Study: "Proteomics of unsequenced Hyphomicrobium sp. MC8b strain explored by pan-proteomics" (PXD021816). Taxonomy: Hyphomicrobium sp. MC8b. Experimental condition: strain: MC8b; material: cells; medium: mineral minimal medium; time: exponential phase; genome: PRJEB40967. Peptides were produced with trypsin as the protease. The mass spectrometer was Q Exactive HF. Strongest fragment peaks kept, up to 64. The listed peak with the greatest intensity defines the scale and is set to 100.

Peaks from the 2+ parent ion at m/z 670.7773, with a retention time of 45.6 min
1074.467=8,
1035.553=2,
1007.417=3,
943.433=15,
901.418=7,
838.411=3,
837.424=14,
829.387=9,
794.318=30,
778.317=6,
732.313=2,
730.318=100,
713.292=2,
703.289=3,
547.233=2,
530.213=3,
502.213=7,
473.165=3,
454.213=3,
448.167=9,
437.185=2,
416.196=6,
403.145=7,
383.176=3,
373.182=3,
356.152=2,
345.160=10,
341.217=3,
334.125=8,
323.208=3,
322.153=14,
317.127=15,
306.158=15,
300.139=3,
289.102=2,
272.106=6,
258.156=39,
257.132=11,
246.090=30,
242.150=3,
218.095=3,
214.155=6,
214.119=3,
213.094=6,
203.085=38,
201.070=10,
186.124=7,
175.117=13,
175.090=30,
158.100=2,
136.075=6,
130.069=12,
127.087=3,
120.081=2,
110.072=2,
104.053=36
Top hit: MAMNVPMEDM(ox)R
Reliability: more likely than not, 75%
Also possible: MAMNVPM(ox)EDMR, less likely, 25%
The site of the modification is ambiguous.
Source protein: Serine--glyoxylate aminotransferase (SAMN04488557_3114, A0A1I7NRR5)
Measured neutral mass: 1339.540 Da
Peak assignments for the first candidate:
y1 +R: 175.117
y2 +M(ox): 322.153
y3 +D: 437.185
y6 +PME: 794.318
y8 +NV: 1007.417
b2 +MA: 203.085
b3 +M: 334.125
b4 +N: 448.167
b5 +V: 547.233
y2-CH4SO: 258.156
y3-CH4SO: 373.182
y6-CH4SO: 730.318
y7-CH4SO: 829.387
y8-CH4SO: 943.433
y9-CH4SO: 1074.467
b5-NH3: 530.213
a2: 175.090
internal-AMN: 317.127
internal-MNV: 345.160
internal-AMNV: 416.196
internal-PMED: 473.165
imm. M: 104.053